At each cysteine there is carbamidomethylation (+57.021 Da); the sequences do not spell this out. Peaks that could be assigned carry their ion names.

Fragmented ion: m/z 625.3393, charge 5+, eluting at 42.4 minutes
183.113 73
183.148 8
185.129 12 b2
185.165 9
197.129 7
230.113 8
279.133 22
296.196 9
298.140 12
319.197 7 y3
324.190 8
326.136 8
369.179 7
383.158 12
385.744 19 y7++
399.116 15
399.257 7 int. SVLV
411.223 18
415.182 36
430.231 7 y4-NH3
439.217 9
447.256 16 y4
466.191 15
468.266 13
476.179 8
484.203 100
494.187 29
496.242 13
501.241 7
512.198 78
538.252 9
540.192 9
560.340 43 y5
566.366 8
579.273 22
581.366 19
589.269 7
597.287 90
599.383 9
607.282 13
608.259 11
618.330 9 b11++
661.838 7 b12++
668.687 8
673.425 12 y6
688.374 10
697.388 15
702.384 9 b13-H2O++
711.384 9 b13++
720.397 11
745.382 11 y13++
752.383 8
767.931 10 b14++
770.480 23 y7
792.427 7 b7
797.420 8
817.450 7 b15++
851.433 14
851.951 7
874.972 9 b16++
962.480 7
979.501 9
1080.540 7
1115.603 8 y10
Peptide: IAIEHLDKISDSVLVDMKDTEPLIQTAK [almost certain]
PTMs: none; Chemical formula: C137H232N34O46S; Calculated mass: 3121.6581 Da; Matched intensity: 22%; Cleavages seen: 14 of 27; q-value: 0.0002; Neutral mass: 3121.660 Da; Residues whose order the peaks leave open: I1-A2, I3-D7, K8-D11, M17-K18, D19-E21, T26-K28

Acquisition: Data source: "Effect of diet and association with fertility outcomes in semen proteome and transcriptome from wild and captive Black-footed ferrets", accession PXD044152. Taxon: Mustela nigripes. Recorded for this sample: material: semen (pooled by diet group); method: C18 nanoLC 60 min, Orbitrap Exploris 480, data-dependent acquisition. The protease used was trypsin.